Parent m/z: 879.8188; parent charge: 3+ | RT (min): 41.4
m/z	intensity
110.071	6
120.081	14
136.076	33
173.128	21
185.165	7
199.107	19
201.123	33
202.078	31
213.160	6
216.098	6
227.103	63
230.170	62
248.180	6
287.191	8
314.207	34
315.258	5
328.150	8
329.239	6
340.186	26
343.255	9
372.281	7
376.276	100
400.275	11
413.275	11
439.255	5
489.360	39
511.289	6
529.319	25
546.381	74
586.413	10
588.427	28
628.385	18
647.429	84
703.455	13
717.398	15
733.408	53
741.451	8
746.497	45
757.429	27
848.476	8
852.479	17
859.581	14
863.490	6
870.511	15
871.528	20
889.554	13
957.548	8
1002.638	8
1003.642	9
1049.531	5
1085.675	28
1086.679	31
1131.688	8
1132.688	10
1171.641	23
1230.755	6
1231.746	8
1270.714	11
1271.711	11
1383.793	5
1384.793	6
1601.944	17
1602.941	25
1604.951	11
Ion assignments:
376.276	y1+
647.429	y4+
546.381	y3+
227.103	int. PE
230.170	cleaved tag
746.497	y5+
489.360	y2+
314.207	b3+
201.123	b2+
136.076	Imm-Y
1086.679	y8+ iso1
1085.675	y8+
340.186	int. PEI
173.128	a2+
199.107	int. TP
859.581	y6+
413.275	b4+
741.451	b7+
328.150	int. TPE
185.165	int. IV-CO
216.098	int. SQ
213.160	int. IV
439.255	int. PEIV
Match: SLIVSQLTTEESYTPEIVTGLK[+229.1629] (confidence 99%)
Modified residues: a TMT 6/10/11-plex tag on K22; Molecular formula: C115[13C]4H198N25[15N]O40; Theoretical neutral mass: 2636.4363 Da; Precursor error: -0.7 ppm; Matched intensity: 58%; Cleavages seen: 11 of 21; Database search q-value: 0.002; Residues whose order the peaks leave open: S1-L2, S5-L7, T8-T14, P15-E16

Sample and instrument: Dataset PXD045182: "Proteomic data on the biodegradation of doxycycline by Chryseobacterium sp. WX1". Origin (species): Chryseobacterium sp. P567. Recorded for this sample: strain: WX1; material: cells; time: 24 h; medium: doxycycline degradation medium. For digestion, trypsin was used. MS2 spectra: HCD, acquired on Orbitrap Exploris 480.